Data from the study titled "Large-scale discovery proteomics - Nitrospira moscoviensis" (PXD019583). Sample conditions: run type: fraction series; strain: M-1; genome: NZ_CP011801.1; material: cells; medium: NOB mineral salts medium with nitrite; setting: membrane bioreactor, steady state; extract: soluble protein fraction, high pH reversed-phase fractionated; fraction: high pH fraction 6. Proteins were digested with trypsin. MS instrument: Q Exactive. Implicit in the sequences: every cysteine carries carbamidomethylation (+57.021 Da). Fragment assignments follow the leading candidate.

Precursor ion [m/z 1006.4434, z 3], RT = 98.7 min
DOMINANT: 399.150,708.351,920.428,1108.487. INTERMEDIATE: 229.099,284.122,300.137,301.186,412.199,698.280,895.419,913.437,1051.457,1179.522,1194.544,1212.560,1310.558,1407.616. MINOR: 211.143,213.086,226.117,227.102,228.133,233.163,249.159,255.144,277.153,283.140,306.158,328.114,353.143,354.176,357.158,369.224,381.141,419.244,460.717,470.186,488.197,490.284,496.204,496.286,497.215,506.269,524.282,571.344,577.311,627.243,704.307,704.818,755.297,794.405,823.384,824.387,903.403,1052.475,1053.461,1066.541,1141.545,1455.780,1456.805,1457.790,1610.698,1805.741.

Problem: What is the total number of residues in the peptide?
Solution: Peptide length = 32 residues.

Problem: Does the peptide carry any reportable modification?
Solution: No, none.

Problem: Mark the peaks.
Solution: 306.158 = y2 +MR; 419.244 = y3 +L; 490.284 = y4 +A; 577.311 = y5 +S; 708.351 = y6 +M; 823.384 = y7 +D; 412.199 = y7++; 920.428 = y8 +P; 460.717 = y8++; 1051.457 = y9 +M; 1108.487 = y10 +G; 1179.522 = y11 +A; 1310.558 = y12 +M; 1407.616 = y13 +P; 704.307 = y13++; 1805.741 = y17; 903.403 = y17++; 226.117 = b3 +AGP; 283.140 = b4 +G; 354.176 = b5 +A; 524.282 = b7 +GI; 913.437 = b12; 1141.545 = b14 +PM; 1212.560 = b15 +A; 1610.698 = b19; 506.269 = b7-H2O; 895.419 = b12-H2O; 1194.544 = b15-H2O; 255.144 = a4; 496.286 = a7; 213.086 = DP internal; 229.099 = PM internal; 284.122 = PAD internal; 300.137 = PMA internal; 328.114 = DDP internal; 357.158 = PMAG internal; 399.150 = PADD internal; 488.197 = PMAGM internal; 496.204 = PADDP internal; 627.243 = PADDPM internal; 824.387 = y7 isotope

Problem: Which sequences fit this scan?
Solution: AGPGAGISSGGTPMAPADDPMAGMPDMSALMR
Probability: 0.99
Competing matches: none close

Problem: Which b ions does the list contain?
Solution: b3, b4, b5, b7, b12, b14, b15 and b19.

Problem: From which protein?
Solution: Putative Lipoprotein, TraT related (NITMOv2_4832, A0A0K2GJR9), residues 101 to 132.

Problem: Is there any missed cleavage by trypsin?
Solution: Missed cleavages: none.

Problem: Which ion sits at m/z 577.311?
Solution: What appears at m/z 577.311 is y5, namely the last 5 residues (SALMR), charge 1+.